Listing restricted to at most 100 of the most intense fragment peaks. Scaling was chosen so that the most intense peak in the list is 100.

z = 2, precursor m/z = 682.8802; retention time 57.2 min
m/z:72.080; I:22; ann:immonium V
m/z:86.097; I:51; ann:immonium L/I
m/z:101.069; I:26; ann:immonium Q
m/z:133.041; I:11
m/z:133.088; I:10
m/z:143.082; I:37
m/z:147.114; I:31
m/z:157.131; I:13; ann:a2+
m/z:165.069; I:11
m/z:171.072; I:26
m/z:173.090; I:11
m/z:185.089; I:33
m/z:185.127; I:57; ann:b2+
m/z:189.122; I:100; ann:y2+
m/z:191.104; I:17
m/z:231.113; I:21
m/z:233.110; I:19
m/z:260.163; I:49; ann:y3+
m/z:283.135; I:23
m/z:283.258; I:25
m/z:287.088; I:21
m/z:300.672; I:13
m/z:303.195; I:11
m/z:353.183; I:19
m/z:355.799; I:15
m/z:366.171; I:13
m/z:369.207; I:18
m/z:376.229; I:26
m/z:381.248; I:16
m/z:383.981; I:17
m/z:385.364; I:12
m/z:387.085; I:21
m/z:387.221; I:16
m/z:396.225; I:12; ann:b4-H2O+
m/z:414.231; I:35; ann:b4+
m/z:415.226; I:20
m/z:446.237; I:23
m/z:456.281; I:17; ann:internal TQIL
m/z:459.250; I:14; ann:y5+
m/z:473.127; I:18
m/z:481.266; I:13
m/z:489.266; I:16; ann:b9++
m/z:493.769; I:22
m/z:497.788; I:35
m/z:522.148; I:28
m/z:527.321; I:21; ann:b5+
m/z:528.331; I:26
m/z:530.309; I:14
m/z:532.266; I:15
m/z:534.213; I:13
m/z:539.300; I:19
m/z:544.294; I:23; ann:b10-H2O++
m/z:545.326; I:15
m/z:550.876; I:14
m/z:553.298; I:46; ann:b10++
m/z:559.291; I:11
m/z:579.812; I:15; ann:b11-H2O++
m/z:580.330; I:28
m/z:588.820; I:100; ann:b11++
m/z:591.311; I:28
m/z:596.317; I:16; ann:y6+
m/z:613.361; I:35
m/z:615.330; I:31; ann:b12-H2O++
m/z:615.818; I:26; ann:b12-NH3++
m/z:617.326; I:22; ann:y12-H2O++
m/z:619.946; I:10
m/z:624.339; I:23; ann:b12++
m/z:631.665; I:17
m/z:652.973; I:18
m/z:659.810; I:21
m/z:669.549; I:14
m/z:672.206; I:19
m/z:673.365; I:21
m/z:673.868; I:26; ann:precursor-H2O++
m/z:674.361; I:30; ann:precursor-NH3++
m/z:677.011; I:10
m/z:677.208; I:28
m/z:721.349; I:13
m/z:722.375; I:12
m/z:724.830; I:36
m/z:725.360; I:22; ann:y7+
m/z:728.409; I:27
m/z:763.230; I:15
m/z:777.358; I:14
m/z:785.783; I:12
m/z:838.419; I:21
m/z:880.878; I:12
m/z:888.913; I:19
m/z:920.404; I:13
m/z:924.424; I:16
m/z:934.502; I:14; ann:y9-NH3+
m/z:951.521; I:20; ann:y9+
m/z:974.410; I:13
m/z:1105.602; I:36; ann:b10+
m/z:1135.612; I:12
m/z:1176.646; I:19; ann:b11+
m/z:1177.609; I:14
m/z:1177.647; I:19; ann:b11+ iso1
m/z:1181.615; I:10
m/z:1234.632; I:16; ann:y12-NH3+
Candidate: LATQILEHAQAAV (firm, 99%)
Chemical formula: C60H101N17O19 | Calculated monoisotopic mass: 1363.7460 Da | Precursor error: -0.1 ppm | Intensity explained: 42% | Protein match: Eukaryotic translation initiation factor 3 subunit E (L484_016559, W9R6I1) | Protein positions: 423-435 | Observed mass: 1363.746 Da | Residues the ladder does not order: L1-A2, T3-Q4

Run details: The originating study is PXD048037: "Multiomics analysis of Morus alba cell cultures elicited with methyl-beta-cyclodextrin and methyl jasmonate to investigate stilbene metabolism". The sample is from Morus alba. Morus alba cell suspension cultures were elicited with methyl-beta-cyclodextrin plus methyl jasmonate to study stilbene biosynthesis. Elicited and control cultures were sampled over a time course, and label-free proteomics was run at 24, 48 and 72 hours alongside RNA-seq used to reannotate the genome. Recorded for this sample: material: suspension culture cells; extract: total protein, phenol extraction, tryptic digest; time: 24 h. The digest was prepared with trypsin. The fragmentation method was CID, and the measurements were made on 6550 iFunnel Q-TOF LC/MS.